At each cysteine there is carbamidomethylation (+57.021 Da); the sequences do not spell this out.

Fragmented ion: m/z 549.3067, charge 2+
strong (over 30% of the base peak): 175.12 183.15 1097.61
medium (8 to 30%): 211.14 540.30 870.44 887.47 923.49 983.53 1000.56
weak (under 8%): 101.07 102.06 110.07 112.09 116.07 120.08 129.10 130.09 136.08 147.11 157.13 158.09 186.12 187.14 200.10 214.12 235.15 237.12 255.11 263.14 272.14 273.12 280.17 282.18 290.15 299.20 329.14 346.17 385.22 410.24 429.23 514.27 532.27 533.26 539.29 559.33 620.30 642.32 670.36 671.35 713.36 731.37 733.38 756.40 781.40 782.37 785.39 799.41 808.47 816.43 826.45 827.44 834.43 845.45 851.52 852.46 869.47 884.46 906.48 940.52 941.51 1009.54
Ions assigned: y1 175.12, y2 290.15, y4 559.33, y4 2+ 280.17, y6 816.43, y7 887.47, y8 1000.56, b2 211.14, b3 282.18, b4 410.24, b5 539.29, b7 808.47, b8 923.49, y1-NH3 158.09, y2-H2O 272.14, y2-NH3 273.12, y5-H2O 670.36, y5-NH3 671.35, y6-NH3 799.41, y7-NH3 870.44, y8-NH3 983.53, a2 183.15, precursor-H2O 2+ 540.30, precursor 1097.61, int AQ 200.10, int AQE 329.14, int LRD 385.22, imm. Q 101.07, imm. E 102.06, imm. R-NH3 112.09
Top hit: PLAQELRDR, secure
Calculated mass: 1096.5989 Da; Error: -0.1 ppm; Share of listed intensity explained: 76%; Taxon: Bos taurus; Measured neutral mass: 1096.599 Da; Order taken from the database: L6-R7

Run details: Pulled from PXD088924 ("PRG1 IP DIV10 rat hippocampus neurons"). Organism(s): Rattus norvegicus. Proteins were subjected to digestion with trypsin. What were the spectra measured on? Q Exactive HF-X. Fragments with a clear isotope pattern were recalculated as singly charged ions.